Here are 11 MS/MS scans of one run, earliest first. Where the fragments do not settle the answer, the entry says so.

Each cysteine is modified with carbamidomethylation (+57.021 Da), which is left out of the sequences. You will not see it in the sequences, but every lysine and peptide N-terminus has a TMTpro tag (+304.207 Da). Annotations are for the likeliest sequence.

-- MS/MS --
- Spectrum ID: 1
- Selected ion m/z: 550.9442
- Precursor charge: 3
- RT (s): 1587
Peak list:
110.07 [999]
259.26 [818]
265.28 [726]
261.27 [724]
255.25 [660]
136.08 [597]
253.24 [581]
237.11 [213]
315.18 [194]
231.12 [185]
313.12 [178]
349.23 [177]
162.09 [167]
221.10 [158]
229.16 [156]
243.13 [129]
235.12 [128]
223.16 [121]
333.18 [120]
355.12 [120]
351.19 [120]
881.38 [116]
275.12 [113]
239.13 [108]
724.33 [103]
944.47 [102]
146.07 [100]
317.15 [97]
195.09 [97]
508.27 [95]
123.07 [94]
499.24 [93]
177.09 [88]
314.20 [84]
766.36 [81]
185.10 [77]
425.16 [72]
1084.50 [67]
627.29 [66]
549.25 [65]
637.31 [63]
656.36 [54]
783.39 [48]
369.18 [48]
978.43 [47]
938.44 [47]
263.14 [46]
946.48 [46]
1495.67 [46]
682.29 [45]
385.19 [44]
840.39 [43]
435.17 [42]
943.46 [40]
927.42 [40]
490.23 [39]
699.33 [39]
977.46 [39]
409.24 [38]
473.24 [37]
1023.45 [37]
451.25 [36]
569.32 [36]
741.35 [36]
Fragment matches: immonium H = 110.07 | immonium Y = 136.08 | int GHR = 351.19 | y7-17 = 881.38 | y4-17 = 508.27 | y2-17 = 314.20 | y6-17 = 766.36 | y5-17 = 637.31 | b3 = 656.36 | y6 = 783.39 | y8-17 = 978.43 | y8-18 = 977.46 | y3-17 = 451.25 | b2 = 569.32
First choice: TYSPDEEGHRR
How sure: highly likely, 90%
PTMs: only the fixed ones
Backbone bonds with an ion: 3 of 10

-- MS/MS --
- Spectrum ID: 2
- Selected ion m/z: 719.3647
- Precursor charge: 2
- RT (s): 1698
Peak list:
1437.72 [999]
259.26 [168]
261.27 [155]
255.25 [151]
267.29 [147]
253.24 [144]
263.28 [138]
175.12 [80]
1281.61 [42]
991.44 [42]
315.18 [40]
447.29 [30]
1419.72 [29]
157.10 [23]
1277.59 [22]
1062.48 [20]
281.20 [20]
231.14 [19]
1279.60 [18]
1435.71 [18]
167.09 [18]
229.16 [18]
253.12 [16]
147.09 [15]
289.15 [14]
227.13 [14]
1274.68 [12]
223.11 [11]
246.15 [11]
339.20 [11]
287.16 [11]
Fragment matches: parent = 1437.72 | y1 = 175.12 | y11 = 991.44 | b2 = 447.29 | y12 = 1062.48 | y2 = 246.15
First choice: AAPSSSSGAGDAR
How sure: highly likely, 90%
PTMs: only the fixed ones
Backbone bonds with an ion: 4 of 12

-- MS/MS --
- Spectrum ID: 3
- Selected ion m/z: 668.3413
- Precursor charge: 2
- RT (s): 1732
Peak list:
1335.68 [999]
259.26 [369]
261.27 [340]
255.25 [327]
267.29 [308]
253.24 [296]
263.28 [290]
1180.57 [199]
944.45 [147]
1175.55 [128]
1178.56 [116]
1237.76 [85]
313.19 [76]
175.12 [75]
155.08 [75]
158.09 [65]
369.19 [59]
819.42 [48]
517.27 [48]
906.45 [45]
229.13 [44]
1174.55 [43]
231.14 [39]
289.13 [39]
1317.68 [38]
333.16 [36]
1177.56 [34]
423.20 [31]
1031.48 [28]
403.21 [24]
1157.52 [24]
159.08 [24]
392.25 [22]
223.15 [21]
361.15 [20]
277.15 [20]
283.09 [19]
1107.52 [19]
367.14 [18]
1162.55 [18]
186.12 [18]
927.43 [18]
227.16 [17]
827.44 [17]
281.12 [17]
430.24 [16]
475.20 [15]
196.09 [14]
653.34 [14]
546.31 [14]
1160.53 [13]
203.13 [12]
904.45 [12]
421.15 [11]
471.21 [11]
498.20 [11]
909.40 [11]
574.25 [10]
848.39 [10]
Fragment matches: parent = 1335.68 | y10 = 944.45 | y1 = 175.12 | y1-17 = 158.09 | b6 = 819.42 | y5 = 517.27 | b7 = 906.45 | y2-17 = 229.13 | b1 = 392.25 | y4 = 430.24
First choice: SPGGSESPSAR
How sure: highly likely, 90%
PTMs: only the fixed ones
Backbone bonds with an ion: 4 of 10

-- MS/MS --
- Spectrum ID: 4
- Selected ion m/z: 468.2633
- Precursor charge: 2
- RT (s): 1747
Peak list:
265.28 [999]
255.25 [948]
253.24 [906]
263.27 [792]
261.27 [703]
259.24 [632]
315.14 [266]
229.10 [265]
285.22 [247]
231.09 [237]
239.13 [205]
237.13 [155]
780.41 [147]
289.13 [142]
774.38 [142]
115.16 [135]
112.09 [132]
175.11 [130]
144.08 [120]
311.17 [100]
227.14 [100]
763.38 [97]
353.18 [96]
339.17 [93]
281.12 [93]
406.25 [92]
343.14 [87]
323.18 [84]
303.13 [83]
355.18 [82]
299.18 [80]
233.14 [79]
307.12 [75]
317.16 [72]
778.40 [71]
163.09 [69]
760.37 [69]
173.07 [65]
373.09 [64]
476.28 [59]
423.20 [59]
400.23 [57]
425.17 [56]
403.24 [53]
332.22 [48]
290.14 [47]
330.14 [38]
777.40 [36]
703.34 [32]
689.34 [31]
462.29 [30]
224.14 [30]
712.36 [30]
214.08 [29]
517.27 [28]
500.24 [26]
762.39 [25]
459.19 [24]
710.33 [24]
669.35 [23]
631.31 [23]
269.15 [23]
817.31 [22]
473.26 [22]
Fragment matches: immonium R-17 = 112.09 | b3 = 476.28 | y2 = 290.14 | y3-17 = 330.14 | y5 = 517.27 | y5-17 = 500.24
First choice: GGGIGDR
How sure: highly likely, 90%
PTMs: only the fixed ones
Backbone bonds with an ion: 3 of 6

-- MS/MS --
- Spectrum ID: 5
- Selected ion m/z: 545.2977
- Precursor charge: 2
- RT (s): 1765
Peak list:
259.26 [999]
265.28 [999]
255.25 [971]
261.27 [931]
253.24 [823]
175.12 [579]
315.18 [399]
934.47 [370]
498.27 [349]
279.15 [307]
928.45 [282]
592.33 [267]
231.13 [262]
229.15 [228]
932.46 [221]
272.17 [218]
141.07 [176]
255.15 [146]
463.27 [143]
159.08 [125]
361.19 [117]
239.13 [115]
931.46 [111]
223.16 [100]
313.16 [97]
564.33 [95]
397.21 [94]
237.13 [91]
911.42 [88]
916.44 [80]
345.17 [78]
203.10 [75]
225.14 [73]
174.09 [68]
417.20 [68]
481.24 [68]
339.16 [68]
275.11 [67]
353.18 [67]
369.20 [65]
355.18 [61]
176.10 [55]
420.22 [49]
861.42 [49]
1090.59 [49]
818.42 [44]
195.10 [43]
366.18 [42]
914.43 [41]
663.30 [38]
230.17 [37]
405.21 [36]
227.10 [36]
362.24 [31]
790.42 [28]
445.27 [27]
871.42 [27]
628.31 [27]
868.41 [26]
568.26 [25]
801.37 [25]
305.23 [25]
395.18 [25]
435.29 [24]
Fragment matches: y1 = 175.12 | y4 = 498.27 | b3 = 592.33 | y2 = 272.17 | y2-17 = 255.15 | a3 = 564.33 | y4-17 = 481.24 | b5 = 818.42 | b1 = 362.24 | a5 = 790.42 | b2-18 = 445.27 | a2 = 435.29
First choice: GTEPEPR
How sure: highly likely, 95%
PTMs: only the fixed ones
Backbone bonds with an ion: 4 of 6

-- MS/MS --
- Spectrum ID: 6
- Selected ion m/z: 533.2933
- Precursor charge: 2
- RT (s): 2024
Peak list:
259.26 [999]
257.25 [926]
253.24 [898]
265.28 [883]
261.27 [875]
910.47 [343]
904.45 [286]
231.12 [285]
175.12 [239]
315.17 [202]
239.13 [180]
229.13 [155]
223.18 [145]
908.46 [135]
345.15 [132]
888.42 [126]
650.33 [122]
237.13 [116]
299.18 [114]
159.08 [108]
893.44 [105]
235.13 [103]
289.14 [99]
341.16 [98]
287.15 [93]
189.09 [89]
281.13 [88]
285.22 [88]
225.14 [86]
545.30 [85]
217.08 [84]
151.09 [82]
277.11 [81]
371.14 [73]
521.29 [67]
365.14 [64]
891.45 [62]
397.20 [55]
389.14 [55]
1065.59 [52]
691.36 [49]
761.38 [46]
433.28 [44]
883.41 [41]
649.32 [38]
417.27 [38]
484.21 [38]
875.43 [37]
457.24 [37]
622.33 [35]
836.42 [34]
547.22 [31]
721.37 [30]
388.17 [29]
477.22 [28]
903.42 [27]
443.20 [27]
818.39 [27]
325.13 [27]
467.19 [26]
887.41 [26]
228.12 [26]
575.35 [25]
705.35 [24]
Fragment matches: y1 = 175.12 | y2-17 = 229.13 | b3 = 650.33 | y5 = 545.30 | b2 = 521.29 | parent = 1065.59 | b4 = 721.37
First choice: TDEAVAR
How sure: highly likely, 90%
PTMs: only the fixed ones
Backbone bonds with an ion: 4 of 6

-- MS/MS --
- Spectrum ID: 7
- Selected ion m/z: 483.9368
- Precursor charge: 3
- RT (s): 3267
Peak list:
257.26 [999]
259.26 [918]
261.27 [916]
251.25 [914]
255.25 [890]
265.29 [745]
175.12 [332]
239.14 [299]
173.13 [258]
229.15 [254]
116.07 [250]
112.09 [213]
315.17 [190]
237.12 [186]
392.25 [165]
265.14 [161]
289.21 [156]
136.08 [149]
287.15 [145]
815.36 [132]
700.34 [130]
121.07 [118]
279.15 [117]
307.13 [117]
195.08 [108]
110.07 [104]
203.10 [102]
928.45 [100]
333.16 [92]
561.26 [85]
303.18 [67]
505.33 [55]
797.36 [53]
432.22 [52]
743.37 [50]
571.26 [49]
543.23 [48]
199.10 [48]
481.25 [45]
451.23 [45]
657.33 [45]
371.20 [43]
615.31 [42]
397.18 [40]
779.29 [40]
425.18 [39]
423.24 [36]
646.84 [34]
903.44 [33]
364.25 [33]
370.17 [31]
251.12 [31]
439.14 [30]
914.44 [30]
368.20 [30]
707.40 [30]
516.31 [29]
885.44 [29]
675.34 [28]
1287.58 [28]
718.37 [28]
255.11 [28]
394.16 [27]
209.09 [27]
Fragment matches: y1 = 175.12 | immonium R-17 = 112.09 | b1 = 392.25 | y6-17 = 815.36 | y5-17 = 700.34 | y7-17 = 928.45 | y4 = 561.26 | y2 = 303.18 | b2 = 505.33 | y3 = 432.22 | a1 = 364.25
First choice: SILDREEQR
How sure: highly likely, 90%
PTMs: only the fixed ones
Backbone bonds with an ion: 6 of 8

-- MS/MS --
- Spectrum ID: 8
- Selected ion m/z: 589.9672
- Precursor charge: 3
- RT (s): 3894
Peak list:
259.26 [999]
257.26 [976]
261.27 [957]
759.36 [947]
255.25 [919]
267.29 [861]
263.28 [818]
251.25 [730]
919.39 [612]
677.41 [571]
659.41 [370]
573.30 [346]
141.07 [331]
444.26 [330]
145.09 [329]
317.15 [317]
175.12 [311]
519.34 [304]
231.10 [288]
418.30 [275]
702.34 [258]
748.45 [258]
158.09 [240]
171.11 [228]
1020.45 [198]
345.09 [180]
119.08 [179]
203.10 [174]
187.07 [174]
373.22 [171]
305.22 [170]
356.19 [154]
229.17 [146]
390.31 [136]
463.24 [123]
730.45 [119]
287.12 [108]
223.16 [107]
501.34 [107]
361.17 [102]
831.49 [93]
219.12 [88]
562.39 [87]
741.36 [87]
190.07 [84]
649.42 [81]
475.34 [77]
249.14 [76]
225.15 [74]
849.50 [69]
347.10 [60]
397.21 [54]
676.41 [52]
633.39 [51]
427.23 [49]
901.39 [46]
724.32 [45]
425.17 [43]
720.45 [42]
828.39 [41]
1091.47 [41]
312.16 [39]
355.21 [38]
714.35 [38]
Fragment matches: y7 = 759.36 | y8 = 919.39 | b4 = 677.41 | b4-18 = 659.41 | y5 = 573.30 | y4 = 444.26 | y1 = 175.12 | b2 = 519.34 | b1 = 418.30 | y6 = 702.34 | b5 = 748.45 | y1-17 = 158.09 | y9 = 1020.45 | y3 = 373.22 | tag ion = 305.22 | y3-17 = 356.19 | a1 = 390.31 | b5-18 = 730.45 | b2-18 = 501.34 | b6-18 = 831.49 | a3 = 562.39 | y7-18 = 741.36 | a4 = 649.42 | b6 = 849.50 | int CGE = 347.10 | y4-17 = 427.23 | y8-18 = 901.39 | y10 = 1091.47 | y3-18 = 355.21
First choice: ITASATCGEEAPTR
How sure: almost certain, 99%
PTMs: only the fixed ones
Backbone bonds with an ion: 11 of 13

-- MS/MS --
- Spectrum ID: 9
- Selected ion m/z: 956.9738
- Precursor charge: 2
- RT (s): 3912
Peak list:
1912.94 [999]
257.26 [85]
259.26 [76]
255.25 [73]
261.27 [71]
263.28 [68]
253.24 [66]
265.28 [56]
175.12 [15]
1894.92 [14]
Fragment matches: parent = 1912.94 | y1 = 175.12
First choice: DDLASETSSTPGTATR
How sure: about even, 60%

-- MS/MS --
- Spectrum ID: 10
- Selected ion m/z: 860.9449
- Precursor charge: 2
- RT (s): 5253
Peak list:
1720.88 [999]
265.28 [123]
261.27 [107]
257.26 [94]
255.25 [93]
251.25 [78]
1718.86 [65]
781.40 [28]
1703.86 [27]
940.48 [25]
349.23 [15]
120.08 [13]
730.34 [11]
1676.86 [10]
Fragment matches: parent = 1720.88 | b4 = 781.40 | y8 = 940.48 | immonium F = 120.08 | y6 = 730.34
First choice: FEAEPLPENTNR
How sure: about even, 60%

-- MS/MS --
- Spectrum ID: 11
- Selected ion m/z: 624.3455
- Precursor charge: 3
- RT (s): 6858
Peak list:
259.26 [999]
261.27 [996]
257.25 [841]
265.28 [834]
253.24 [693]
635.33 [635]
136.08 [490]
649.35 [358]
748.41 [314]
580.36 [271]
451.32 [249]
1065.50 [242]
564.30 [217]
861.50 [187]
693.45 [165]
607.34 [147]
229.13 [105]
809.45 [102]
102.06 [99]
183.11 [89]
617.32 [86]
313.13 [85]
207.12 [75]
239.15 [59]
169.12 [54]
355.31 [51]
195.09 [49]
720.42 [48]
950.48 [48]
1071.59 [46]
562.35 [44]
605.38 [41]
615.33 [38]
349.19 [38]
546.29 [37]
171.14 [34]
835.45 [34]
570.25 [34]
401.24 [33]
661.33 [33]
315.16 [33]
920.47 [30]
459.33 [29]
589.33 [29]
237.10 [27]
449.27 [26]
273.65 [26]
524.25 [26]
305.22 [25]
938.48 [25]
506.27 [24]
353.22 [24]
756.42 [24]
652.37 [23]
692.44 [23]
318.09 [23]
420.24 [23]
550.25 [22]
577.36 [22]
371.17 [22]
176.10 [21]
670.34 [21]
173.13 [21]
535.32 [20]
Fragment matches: b4 = 635.33 | b5 = 748.41 | y2 = 580.36 | y1 = 451.32 | b8 = 1065.50 | b3 = 564.30 | y3 = 693.45 | a4 = 607.34 | immonium E = 102.06 | b4-18 = 617.32 | a5 = 720.42 | b7 = 950.48 | b3-18 = 546.29 | b6 = 835.45 | a2 = 449.27 | int SDD = 318.09 | b1 = 420.24
First choice: DGSAISDDLLEK
How sure: almost certain, 99%
PTMs: only the fixed ones
Backbone bonds with an ion: 10 of 11

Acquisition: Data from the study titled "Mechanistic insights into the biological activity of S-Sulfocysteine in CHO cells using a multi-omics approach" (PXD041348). Sample: Cricetulus griseus. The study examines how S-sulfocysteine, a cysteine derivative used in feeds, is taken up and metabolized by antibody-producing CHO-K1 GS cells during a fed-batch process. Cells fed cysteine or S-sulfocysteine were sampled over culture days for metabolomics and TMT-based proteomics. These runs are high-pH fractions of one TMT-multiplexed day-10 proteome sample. Experimental condition: run type: fraction series; strain: CHO-K1 GS; material: cells; extract: tryptic peptides, high pH reversed-phase fraction; fraction: fraction 1. Digestion was done with trypsin. Acquisition was done on timsTOF Pro.